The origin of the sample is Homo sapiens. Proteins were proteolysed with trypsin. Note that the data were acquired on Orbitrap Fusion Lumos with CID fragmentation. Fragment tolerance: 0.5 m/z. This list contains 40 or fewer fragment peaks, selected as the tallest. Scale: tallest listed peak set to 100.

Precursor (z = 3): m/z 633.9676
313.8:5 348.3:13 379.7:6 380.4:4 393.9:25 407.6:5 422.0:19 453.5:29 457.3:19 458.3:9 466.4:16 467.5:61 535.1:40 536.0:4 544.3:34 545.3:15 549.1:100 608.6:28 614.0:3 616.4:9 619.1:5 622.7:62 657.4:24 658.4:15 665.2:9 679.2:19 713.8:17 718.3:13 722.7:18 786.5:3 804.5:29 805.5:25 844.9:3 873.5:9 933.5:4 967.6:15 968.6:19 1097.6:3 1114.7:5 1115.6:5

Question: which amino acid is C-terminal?
That is histidine (H).

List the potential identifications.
{"[TMT6plex]-VHC[Carbamidomethyl]C[Carbamidomethyl]FYFISPFGH": "high, 99%"}

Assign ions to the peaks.
313.8 is b3++, 393.9 is b4++ or y7-H2O++, 457.3 is y4+, 466.4 is b2+, 467.5 is b5++, 544.3 is y5+, 545.3 is y5+ isotope, 549.1 is b6++, 622.7 is b7++, 657.4 is y6+, 679.2 is b8++, 718.3 is y11++, 722.7 is b9++, 804.5 is y7+, 933.5 is b5+, 967.6 is y8+, 1097.6 is y9-NH3+, 1114.7 is y9+

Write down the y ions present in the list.
y4, y5, y6, y7, y8, y9 and y11.

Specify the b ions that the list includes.
b2, b3, b5, b6, b7, b8 and b9.

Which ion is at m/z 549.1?
The annotation at m/z 549.1 is b6++, which stands for the first 6 residues (VHCCFY), charge 2+.